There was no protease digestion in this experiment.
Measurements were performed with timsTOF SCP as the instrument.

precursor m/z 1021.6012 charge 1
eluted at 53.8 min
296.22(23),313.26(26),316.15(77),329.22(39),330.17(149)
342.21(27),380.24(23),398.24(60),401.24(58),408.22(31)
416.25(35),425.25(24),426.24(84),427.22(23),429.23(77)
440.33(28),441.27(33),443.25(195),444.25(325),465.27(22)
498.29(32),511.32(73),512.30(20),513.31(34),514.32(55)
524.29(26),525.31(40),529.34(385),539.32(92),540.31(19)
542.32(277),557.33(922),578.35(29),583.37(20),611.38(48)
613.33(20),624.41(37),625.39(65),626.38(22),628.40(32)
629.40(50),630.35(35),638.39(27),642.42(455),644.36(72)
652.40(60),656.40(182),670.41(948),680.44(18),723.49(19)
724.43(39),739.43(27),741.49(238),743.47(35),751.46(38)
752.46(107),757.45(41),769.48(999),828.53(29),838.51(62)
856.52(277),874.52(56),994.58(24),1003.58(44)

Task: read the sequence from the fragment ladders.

Precursor m/z = 1021.6012, charge = 1+, neutral mass = 1020.594 Da.

b ladder from the N-terminus, baseline proton = 1.007:
b(n) 329.22: +328.21 = an open gap
b(n) 444.25: +115.03 = D
b(n) 557.33: +113.08 = L/I
b(n) 670.41: +113.08 = L/I
b(n) 769.48: +99.07 = V
b(n) 856.52: +87.04 = S
Interval from the last b ion to the full peptide (MH+ less H2O): 147.07 = F

What the steps support is <gap 328.21>DLLVSF; they leave the rest open. Read L as L or I.

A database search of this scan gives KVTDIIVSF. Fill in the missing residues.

328.21 Da is KVT, whose residues add up to 328.211.
Calculated mass 1020.586 Da; observed 1020.594 Da.

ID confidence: 99%
Explained peaks: 316.15 = internal VTD; 329.22 = b3; 330.17 = internal TDI; 342.21 = internal DII; 416.25 = a4; 426.24 = b4-H2O; 427.22 = b4-NH3; 429.23 = internal VTDI; 441.27 = internal DIIV; 443.25 = internal TDII; 444.25 = b4; 465.27 = y4; 529.34 = a5; 539.32 = b5-H2O; 540.31 = b5-NH3; 557.33 = b5; 578.35 = y5; 642.42 = a6; 652.40 = b6-H2O; 670.41 = b6; 741.49 = a7; 751.46 = b7-H2O; 752.46 = b7-NH3; 769.48 = b7; 828.53 = a8; 838.51 = b8-H2O; 856.52 = b8; 1003.58 = p-H2O